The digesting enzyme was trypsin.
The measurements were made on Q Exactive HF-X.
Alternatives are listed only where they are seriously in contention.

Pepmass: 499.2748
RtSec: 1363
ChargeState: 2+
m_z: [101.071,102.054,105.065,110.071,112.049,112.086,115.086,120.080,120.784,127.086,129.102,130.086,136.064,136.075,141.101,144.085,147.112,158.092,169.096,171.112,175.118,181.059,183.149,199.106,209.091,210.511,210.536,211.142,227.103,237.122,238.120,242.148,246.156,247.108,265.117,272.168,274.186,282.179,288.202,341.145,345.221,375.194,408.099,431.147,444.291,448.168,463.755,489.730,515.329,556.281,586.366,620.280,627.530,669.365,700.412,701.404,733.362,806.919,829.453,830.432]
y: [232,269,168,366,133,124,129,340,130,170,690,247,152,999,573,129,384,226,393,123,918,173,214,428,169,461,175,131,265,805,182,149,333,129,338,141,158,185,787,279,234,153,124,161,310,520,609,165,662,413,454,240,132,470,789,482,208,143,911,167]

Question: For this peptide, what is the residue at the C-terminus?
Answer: R (arginine).

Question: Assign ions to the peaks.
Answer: 175.12 = y1, 274.19 = y2, 345.22 = y3, 444.29 = y4, 515.33 = y5, 586.37 = y6, 700.41 = y7, 829.45 = y8, 463.76 = y9²⁺, 169.10 = b2, 158.09 = y1-NH3, 141.10 = a2, 242.15 = AAV internal, 341.15 = PEN internal, 102.05 = Imm-E, 112.09 = Imm-R-NH3

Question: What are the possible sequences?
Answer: APENAAVAVR (confident)

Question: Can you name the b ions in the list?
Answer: b2.

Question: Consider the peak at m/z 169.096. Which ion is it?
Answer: The peak at m/z 169.096 comes from b2, that is, the first 2 residues (AP), charge 1+.